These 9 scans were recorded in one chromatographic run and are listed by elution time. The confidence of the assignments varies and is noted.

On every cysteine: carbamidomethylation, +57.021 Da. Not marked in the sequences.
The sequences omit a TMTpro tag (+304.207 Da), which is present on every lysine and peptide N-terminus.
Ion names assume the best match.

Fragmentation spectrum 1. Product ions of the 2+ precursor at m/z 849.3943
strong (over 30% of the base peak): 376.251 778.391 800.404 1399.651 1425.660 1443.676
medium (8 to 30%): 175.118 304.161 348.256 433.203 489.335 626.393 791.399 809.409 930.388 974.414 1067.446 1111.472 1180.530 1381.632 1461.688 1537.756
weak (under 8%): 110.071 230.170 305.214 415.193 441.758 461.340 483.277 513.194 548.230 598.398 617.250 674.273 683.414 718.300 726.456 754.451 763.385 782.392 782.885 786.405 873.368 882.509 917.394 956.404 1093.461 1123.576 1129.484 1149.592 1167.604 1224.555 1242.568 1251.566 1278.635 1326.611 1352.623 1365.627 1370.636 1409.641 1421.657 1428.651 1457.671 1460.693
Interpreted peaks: y1 (175.118) | y2 (304.161) | y3 (433.203) | y4 (548.230) | b1 (376.251) | b2 (489.335) | b3 (626.393) | b4 (683.414) | b5 (754.451) | b6 (882.509) | b6²⁺ (441.758) | y3-H2O (415.193) | y5-H3PO4 (617.250) | y6-H3PO4 (718.300) | y8-H3PO4 (917.394) | y9-H3PO4 (974.414) | y10-H3PO4 (1111.472) | y11-H3PO4 (1224.555) | b7-H2O²⁺ (483.277) | b9-H3PO4 (1167.604) | a1 (348.256) | a2 (461.340) | a3 (598.398) | a5 (726.456) | precursor-H3PO4²⁺ (800.404) | immonium H (110.071) | intact tag (305.214)
Best candidate: ALHGAQTS[Phospho]DEER
ID confidence: 80%
Could also be: ALHGAQT[Phospho]SDEER 20%
The doubt is over which residue is modified.

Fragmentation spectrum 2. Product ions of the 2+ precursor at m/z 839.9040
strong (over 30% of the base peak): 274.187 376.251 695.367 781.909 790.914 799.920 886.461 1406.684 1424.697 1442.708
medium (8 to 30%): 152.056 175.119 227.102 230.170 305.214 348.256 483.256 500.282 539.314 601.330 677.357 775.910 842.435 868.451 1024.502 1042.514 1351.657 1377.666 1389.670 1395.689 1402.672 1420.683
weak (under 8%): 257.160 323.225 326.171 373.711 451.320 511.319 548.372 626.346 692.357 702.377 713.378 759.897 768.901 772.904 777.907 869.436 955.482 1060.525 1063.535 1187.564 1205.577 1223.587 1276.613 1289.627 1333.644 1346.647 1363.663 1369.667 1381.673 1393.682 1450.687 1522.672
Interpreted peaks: y1 (175.119) | y2 (274.187) | y4 (500.282) | y5 (601.330) | y6 (702.377) | y8 (886.461) | b1 (376.251) | b2 (539.314) | b3 (626.346) | y2-NH3 (257.160) | y4-NH3 (483.256) | y8-H2O (868.451) | y8-NH3 (869.436) | y9-H3PO4 (955.482) | y10-H3PO4 (1042.514) | y11-H3PO4 (1205.577) | b4-H3PO4 (695.367) | a1 (348.256) | a2 (511.319) | precursor-H3PO4²⁺ (790.914) | internal-PE (227.102) | internal-PEV (326.171) | intact tag (305.214)
Best candidate: AYSS[Phospho]PSTTPEVR
ID confidence: 99%

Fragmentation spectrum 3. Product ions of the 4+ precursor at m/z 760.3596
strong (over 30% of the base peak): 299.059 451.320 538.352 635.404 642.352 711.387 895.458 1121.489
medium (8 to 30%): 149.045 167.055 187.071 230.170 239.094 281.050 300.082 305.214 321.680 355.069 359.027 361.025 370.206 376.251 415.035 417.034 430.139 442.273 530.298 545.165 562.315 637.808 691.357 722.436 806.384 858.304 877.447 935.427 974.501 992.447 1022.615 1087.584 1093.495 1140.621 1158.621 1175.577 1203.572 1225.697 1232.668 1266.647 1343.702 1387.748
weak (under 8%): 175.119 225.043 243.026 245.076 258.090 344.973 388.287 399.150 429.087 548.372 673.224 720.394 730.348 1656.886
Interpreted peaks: y1 (451.320) | y2 (538.352) | y3 (635.404) | y4 (722.436) | b1 (442.273) | b3 (642.352) | b3²⁺ (321.680) | b4²⁺ (370.206) | b8 (1203.572) | b9²⁺ (637.808) | b11²⁺ (730.348) | b6-H3PO4 (895.458) | a8 (1175.577) | internal-PCGD (430.139) | internal-PCGDD (545.165) | internal-PCGDDQ (673.224) | intact tag (305.214)
Best candidate: HEAPSS[Phospho]PLAGQPCGDDQNASPSK
ID confidence: 80%
Could also be: HEAPS[Phospho]SPLAGQPCGDDQNASPSK 20%
The doubt is over which residue is modified.

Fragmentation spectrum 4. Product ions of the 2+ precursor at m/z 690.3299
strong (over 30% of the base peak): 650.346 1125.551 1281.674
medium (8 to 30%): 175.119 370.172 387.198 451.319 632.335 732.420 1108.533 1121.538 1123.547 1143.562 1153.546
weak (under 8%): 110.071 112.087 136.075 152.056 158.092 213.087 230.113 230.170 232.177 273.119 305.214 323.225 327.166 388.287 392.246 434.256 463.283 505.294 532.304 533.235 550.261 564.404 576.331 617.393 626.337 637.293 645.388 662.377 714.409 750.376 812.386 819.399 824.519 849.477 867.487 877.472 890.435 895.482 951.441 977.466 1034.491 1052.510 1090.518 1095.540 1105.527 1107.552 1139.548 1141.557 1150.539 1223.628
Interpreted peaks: y1 (175.119) | y3 (387.198) | y4 (550.261) | y5 (637.293) | y6 (750.376) | b1 (392.246) | b2 (463.283) | b7 (1090.518) | y1-NH3 (158.092) | y2-NH3 (273.119) | y3-NH3 (370.172) | y4-NH3 (533.235) | y7-H3PO4 (819.399) | y8-H3PO4 (890.435) | b3-H3PO4 (532.304) | b4-H3PO4 (645.388) | b5-H3PO4 (732.420) | b5-H2O (812.386) | b6-H3PO4 (895.482) | immonium R-NH3 (112.087) | immonium Y (136.075) | intact tag (305.214)
Best candidate: SAS[Phospho]LSYPDR
ID confidence: 99%

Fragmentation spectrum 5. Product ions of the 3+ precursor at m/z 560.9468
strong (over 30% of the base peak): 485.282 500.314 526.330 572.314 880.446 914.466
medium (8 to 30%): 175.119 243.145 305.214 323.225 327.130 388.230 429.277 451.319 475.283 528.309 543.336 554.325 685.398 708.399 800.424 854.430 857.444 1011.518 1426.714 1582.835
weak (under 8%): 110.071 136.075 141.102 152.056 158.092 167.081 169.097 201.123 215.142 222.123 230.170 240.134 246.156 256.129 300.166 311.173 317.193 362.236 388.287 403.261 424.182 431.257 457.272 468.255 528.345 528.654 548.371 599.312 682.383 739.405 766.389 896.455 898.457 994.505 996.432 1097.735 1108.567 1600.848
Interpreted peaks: y1 (175.119) | y2 (246.156) | y3 (317.193) | y4 (388.230) | y5 (485.282) | y5²⁺ (243.145) | y6 (572.314) | y7 (685.398) | y8 (800.424) | y9 (857.444) | y10 (914.466) | y11 (1011.518) | y12 (1108.567) | b7 (996.432) | y1-NH3 (158.092) | y3-NH3 (300.166) | y5-NH3 (468.255) | y10-H2O (896.455) | b2-H3PO4 (475.283) | b7-H3PO4 (898.457) | internal-PA-CO (141.102) | internal-PA (169.097) | internal-LS (201.123) | internal-PAA (240.134) | internal-SPA (256.129) | internal-PAAA (311.173) | internal-PGGD (327.130) | internal-PPGGD (424.182) | intact tag (305.214)
Best candidate: TS[Phospho]PPGGDLSPAAAR
ID confidence: 80%
Could also be: T[Phospho]SPPGGDLSPAAAR 20%
The doubt is over which residue is modified.

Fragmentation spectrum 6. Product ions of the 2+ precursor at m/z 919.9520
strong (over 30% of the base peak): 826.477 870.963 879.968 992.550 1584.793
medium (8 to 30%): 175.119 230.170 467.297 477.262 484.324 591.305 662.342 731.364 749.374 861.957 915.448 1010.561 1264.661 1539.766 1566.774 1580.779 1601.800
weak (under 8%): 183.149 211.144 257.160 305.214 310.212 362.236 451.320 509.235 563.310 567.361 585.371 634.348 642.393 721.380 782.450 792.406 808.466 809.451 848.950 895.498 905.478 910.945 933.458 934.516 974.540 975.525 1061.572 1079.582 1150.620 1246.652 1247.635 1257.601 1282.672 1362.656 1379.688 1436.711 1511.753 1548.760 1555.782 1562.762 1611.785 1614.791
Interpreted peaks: y1 (175.119) | y4 (484.324) | y5 (585.371) | y6 (642.393) | y8 (826.477) | b1 (362.236) | b2 (477.262) | b3 (591.305) | b4 (662.342) | b5 (749.374) | y2-NH3 (257.160) | y4-NH3 (467.297) | y5-H2O (567.361) | y8-H2O (808.466) | y8-NH3 (809.451) | y9-H3PO4 (895.498) | y10-H3PO4 (992.550) | y11-H3PO4 (1079.582) | y12-H3PO4 (1150.620) | y13-H3PO4 (1264.661) | y14-H3PO4 (1379.688) | b5-H2O (731.364) | b7-H3PO4 (915.448) | b11-H3PO4 (1257.601) | a3 (563.310) | a4 (634.348) | a5 (721.380) | precursor-H3PO4²⁺ (870.963) | precursor-H2O²⁺ (910.945) | internal-PL-CO (183.149) | internal-PL (211.144) | internal-PLV (310.212) | intact tag (305.214)
Best candidate: GDNASPS[Phospho]PSGTPLVR
ID confidence: 95%

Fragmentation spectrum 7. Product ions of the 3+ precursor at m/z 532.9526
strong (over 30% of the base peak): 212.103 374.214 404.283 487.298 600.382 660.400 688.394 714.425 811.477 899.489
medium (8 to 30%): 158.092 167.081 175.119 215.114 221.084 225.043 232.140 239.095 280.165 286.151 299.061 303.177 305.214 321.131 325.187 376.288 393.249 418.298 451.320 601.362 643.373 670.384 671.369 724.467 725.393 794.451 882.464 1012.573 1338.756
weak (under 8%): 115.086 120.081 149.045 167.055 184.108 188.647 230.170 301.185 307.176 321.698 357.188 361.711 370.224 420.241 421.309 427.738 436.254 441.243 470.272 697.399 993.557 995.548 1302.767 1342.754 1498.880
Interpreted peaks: y1 (175.119) | y2 (232.140) | y3 (303.177) | y4 (374.214) | y5 (487.298) | y6 (600.382) | y7 (714.425) | y8 (811.477) | b1 (404.283) | y1-NH3 (158.092) | y2-NH3 (215.114) | y3-NH3 (286.151) | y4-NH3 (357.188) | y5-NH3 (470.272) | y7-NH3 (697.399) | y8-NH3 (794.451) | y9-NH3²⁺ (441.243) | b3-H3PO4 (601.362) | b4-H3PO4 (688.394) | b6-H3PO4 (899.489) | b7-H3PO4 (1012.573) | a1 (376.288) | internal-PN-CO (184.108) | internal-PN (212.103) | internal-PNL (325.187) | intact tag (305.214)
Best candidate: VQS[Phospho]SPNLLAAGR
ID confidence: 85%
Could also be: VQSS[Phospho]PNLLAAGR 15%
The doubt is over which residue is modified.

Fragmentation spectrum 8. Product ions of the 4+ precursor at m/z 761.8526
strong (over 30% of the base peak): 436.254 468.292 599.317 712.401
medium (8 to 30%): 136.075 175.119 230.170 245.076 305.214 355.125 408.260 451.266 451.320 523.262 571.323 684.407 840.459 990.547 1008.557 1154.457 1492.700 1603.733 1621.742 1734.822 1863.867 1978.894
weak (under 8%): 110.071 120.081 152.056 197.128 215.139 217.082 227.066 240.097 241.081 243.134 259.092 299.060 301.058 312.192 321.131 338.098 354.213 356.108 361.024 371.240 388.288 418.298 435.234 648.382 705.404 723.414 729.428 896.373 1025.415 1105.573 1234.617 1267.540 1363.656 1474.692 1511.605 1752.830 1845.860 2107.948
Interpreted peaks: y1 (175.119) | y3 (371.240) | y4 (468.292) | b1 (436.254) | b2 (599.317) | b3 (712.401) | b4 (840.459) | y3-NH3 (354.213) | y4-NH3 (451.266) | y6-H3PO4 (648.382) | y7-H3PO4 (705.404) | y9-H3PO4 (990.547) | y10-H3PO4 (1105.573) | y11-H3PO4 (1234.617) | y12-H3PO4 (1363.656) | y13-H3PO4 (1492.700) | y14-H3PO4 (1621.742) | y15-H3PO4 (1734.822) | y16-H3PO4 (1863.867) | y17-H3PO4 (1978.894) | a1 (408.260) | a2 (571.323) | a3 (684.407) | internal-PV (197.128) | internal-EL-CO (215.139) | internal-DE-CO (217.082) | internal-DE-H2O (227.066) | internal-EE-H2O (241.081) | internal-EL (243.134) | internal-DE (245.076) | internal-EE (259.092) | immonium Y (136.075) | intact tag (305.214)
Best candidate: MYLQQDELEEEEDERGPT[Phospho]PPVR
ID confidence: 99%

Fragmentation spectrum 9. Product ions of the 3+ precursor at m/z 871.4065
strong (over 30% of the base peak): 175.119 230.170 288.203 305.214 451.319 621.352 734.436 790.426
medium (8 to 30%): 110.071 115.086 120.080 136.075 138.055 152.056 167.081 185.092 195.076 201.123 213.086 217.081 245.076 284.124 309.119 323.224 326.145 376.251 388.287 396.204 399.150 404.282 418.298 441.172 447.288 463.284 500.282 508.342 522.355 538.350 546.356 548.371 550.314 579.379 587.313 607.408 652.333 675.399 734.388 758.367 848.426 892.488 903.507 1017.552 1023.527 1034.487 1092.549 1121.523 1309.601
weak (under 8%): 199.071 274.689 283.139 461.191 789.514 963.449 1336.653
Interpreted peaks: y1 (175.119) | y2 (288.203) | y4 (500.282) | y5 (587.313) | y6 (734.388) | y7 (848.426) | y8 (963.449) | y9 (1034.487) | y10 (1121.523) | y12 (1309.601) | b2 (463.284) | b3 (550.314) | b4 (621.352) | b5 (734.436) | b8 (1023.527) | b9-H3PO4 (1092.549) | immonium F (120.080) | intact tag (305.214)
Best candidate: SASAISSDS[Phospho]ISTSADNFSPDLR
ID confidence: 80%
Could also be: SASAIS[Phospho]SDSISTSADNFSPDLR 10%; SASAISS[Phospho]DSISTSADNFSPDLR 5%
The doubt is over which residue is modified.

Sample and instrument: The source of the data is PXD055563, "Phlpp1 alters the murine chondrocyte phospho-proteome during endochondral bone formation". The biological material was derived from Mus musculus. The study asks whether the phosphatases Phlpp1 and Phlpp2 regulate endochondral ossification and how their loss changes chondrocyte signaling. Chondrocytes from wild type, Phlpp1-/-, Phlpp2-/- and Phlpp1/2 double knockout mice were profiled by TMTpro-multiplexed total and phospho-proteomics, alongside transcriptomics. Protein cleavage by trypsin. The spectra were recorded on Orbitrap Fusion Lumos.